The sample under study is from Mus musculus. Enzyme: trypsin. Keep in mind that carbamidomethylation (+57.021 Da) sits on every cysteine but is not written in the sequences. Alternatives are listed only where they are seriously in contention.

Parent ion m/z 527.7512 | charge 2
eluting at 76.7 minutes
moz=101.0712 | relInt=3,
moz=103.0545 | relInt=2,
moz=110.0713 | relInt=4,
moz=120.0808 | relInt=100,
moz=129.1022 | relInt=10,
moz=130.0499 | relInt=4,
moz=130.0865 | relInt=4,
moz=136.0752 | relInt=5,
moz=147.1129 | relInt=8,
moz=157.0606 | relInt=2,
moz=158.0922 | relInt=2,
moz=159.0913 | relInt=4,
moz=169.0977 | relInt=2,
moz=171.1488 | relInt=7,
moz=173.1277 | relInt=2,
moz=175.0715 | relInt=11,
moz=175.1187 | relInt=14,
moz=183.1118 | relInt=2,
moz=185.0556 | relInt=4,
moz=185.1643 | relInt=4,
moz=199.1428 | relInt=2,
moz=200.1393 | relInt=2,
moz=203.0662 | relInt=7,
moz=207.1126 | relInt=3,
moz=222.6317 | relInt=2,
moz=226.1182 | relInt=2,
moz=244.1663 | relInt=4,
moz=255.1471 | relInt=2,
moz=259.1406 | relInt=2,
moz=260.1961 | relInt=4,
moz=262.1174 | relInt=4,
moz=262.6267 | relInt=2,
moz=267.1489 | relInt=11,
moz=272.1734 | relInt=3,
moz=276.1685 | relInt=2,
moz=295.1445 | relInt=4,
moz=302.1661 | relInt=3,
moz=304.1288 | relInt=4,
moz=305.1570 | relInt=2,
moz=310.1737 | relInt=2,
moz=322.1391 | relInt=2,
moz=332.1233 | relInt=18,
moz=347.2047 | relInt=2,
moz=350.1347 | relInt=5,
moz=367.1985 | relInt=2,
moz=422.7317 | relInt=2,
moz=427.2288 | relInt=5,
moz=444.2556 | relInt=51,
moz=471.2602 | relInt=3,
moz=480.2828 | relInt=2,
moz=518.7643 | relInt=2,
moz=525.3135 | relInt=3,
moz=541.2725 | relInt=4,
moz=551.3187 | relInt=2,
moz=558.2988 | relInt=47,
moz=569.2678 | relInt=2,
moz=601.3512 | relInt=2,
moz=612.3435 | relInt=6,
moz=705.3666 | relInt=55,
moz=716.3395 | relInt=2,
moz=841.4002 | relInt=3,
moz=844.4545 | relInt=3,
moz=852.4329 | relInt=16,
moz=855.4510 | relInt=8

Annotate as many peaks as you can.
F immonium	120.0808
y1-NH3	158.0922
internal-PA	169.0977
a2	175.0715
y1	175.1187
b2-H2O	185.0556
b2	203.0662
y4++	222.6317
y2-NH3	259.1406
internal-FN	262.1174
internal-FF-CO	267.1489
y2	276.1685
internal-FF	295.1445
a3	322.1391
b3-H2O	332.1233
y3	347.2047
b3	350.1347
y4-NH3	427.2288
y4	444.2556
y5-NH3	541.2725
y5	558.2988
y6	705.3666
y7	852.4329

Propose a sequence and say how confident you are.
- DSFFNPATR | near certain, 99%

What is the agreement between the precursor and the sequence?
Using the theoretical m/z of 527.7513, one obtains an error of -0.1 ppm.